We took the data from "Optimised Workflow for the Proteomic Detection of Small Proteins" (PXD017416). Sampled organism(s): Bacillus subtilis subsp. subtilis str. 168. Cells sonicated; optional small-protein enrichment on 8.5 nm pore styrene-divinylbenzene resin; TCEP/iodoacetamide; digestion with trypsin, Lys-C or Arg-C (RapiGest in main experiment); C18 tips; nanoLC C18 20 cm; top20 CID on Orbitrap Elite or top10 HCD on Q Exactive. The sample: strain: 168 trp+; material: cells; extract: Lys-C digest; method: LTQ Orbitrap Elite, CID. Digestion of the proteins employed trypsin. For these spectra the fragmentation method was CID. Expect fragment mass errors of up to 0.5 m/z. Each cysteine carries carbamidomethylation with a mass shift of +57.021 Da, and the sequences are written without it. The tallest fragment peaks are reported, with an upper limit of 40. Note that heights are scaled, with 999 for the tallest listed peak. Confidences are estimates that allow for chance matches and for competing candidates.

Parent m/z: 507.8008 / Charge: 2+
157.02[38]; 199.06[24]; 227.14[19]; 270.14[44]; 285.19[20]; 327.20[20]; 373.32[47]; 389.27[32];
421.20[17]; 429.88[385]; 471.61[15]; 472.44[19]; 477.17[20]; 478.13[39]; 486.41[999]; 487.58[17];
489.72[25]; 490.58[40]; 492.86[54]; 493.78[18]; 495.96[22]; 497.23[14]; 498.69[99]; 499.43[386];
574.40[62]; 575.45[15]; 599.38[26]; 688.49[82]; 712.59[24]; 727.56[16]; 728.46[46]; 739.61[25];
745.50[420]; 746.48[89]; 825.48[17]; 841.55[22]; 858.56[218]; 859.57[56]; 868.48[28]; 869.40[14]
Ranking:
- [+43.0058]-ILGNGKLEK - 75%
Measured neutral mass: 1013.587 Da
Annotated peaks: b1 at 157.02 | b2 at 270.14 | b3 at 327.20 | y7²⁺ at 373.32 | y3 at 389.27 | y8²⁺ at 429.88 | prec-H2O²⁺ at 498.69 | y5 at 574.40 | y5 iso1 at 575.45 | y6 at 688.49 | y7-NH3 at 728.46 | b7 at 739.61 | y7 at 745.50 | y7 iso1 at 746.48 | y8-NH3 at 841.55 | y8 at 858.56 | y8 iso1 at 859.57 | b8 at 868.48 | b8 iso1 at 869.40